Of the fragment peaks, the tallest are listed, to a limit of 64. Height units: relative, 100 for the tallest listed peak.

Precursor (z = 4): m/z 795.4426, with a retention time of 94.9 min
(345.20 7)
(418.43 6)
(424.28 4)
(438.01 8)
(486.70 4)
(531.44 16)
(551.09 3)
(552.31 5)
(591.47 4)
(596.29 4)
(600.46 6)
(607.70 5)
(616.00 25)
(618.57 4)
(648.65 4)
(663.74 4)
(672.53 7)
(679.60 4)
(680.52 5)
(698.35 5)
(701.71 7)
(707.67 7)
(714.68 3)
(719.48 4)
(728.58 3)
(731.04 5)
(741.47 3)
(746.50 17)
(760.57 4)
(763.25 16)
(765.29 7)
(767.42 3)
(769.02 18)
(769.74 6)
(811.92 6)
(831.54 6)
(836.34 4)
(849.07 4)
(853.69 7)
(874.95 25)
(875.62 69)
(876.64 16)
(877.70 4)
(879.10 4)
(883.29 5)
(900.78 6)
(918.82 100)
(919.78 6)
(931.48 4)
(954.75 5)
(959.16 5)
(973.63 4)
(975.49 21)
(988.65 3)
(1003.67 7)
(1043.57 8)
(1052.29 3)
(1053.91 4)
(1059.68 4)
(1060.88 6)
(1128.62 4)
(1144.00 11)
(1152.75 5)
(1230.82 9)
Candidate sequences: {"[+304.2054]-LLSQEPSNGISSDPTVFLDRLAVIFR": "probable"}
PTMs: an iTRAQ 8-plex tag on the N-terminus | Elemental formula: C136[13C]7H232N37[15N]O43 | Calculated mass: 3177.7341 Da | Precursor error: +2.3 ppm | Explained intensity: 62% | Cleavages seen: 9 of 25 | Measured neutral mass: 3177.741 Da
Marked peaks: 531.44: b2; 600.46: b3-H2O; 616.00: b9^2+; 618.57: b3; 728.58: b4-H2O; 746.50: b4; 769.02: y21^3+; 831.54: y14^2+; 874.95: y15^2+ or y7; 875.62: b5; 876.64: b5 13C; 918.82: y16^2+; 975.49: y17^2+; 1003.67: y18^2+; 1059.68: b7; 1060.88: y19^2+; 1144.00: y21-H2O^2+ or b19-H2O^2+; 1152.75: y21^2+; 1230.82: b9

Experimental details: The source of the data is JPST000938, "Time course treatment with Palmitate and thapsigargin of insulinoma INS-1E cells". Source organism: Rattus rattus. Sample details: material: INS-1E insulinoma cells; strain: INS-1E. The enzyme used for digestion was trypsin. MS2 spectra: CID, acquired on LTQ Orbitrap Velos. Fragment masses are of low resolution, good to about 0.5 m/z.